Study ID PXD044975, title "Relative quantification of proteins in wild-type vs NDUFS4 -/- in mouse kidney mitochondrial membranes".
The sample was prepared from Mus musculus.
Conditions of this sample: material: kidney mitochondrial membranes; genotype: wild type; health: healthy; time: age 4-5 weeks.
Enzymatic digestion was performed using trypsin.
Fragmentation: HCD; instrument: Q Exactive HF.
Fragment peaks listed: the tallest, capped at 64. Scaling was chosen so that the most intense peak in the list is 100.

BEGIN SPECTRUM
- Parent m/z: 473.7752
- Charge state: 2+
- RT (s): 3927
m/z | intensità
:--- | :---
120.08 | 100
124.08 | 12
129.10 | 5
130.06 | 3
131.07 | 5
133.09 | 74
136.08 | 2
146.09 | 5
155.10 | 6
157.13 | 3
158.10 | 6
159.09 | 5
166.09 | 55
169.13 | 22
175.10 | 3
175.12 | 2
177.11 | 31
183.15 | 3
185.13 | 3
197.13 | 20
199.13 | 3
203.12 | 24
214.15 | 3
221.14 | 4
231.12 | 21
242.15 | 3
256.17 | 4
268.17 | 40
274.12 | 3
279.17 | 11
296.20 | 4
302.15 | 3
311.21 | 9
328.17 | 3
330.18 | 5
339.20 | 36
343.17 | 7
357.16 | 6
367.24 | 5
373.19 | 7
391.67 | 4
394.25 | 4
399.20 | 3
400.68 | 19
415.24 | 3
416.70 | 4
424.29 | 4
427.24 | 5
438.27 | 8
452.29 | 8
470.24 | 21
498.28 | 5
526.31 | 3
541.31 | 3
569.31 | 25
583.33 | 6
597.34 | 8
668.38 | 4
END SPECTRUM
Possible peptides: {"MVVPVAALF": "very strong"}
Modified residues: none
Formula: C46H75N9O10S
Calculated mass: 945.5358 Da
Precursor error: +0.1 ppm
Cleavages seen: 7 of 8
Source protein: Protein transport protein Sec23A (Sec23a, Q01405)
Position in protein: 34-42
Taxon: Mus musculus
Order not fixed by the main ion series: M1-V2
Fragment annotation:
imm F 120.08
y1 166.09
int PVA 268.17
int PVAA 339.20
a2 203.12
b2 231.12
y2 279.17
int PVAAL 452.29
b6 597.34
int VPVA 367.24
b4 427.24
b3 330.18
int AAL 256.17
int VVP 296.20
b7 668.38
int VAA 242.15
b5 526.31